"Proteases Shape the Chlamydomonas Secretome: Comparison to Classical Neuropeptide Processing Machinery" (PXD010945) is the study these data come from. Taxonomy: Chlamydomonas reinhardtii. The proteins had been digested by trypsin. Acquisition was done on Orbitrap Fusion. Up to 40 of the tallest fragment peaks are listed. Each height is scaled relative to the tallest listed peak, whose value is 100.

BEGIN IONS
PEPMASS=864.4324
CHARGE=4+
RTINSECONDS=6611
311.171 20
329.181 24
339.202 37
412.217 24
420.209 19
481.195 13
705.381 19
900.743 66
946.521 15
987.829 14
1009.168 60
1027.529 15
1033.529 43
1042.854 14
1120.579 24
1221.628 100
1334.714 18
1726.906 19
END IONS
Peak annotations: 420.209 y4 | 705.381 y7 | 946.521 y10 | 1120.579 y12 | 1221.628 y13 | 1334.714 y14 | 1726.906 y18 | 1009.168 y29 3+ | 1042.854 y30 3+ | 329.181 b3 | 311.171 b3-H2O | 412.217 b4-H2O | 339.202 int. PQL
Likeliest peptide: NLTTPQLYEM[+15.9949]ALAHEPGTHITSSGALATLSGEK
Probability: 90%
Close rivals: -
Monoisotopic mass: 3453.7086 Da; Precursor mass error: -2.3 ppm; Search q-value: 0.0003; Source protein: phosphoenolpyruvate carboxykinase (ATP) (CHLRE_02g141400v5, A8J0N7); Observed mass: 3453.700 Da